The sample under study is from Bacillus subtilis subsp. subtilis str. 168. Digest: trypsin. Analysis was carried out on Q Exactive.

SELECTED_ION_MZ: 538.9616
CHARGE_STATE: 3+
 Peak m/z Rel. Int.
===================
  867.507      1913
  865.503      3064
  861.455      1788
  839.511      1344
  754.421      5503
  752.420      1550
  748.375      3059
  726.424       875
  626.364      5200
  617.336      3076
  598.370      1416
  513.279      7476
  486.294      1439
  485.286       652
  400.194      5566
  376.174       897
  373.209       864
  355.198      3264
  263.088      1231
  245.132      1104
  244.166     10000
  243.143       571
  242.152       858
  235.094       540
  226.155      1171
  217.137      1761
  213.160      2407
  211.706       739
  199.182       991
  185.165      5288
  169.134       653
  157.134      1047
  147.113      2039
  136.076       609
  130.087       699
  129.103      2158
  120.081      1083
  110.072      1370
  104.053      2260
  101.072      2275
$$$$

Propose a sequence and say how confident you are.
1) RNEILQLMMIEPK (confidence 0.99)

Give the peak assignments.
101.072: Imm-Q, 104.053: Imm-M, 129.103: y1-H2O, 130.087: y1-NH3, 147.113: y1, 217.137: internal-LM-CO, 226.155: y2-H2O, 235.094: internal-MM-CO, 242.152: internal-LQ, 244.166: y2, 245.132: internal-LM, 263.088: internal-MM, 355.198: y3-H2O, 373.209: y3, 376.174: internal-LMM, 400.194: b3, 485.286: a4, 486.294: y4, 513.279: b4, 598.370: a5, 617.336: y5, 626.364: b5, 726.424: a6, 748.375: y6, 754.421: b6, 839.511: a7, 861.455: y7, 867.507: b7

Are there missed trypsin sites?
1 left uncut: after R1.

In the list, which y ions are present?
y1, y2, y3, y4, y5, y6 and y7.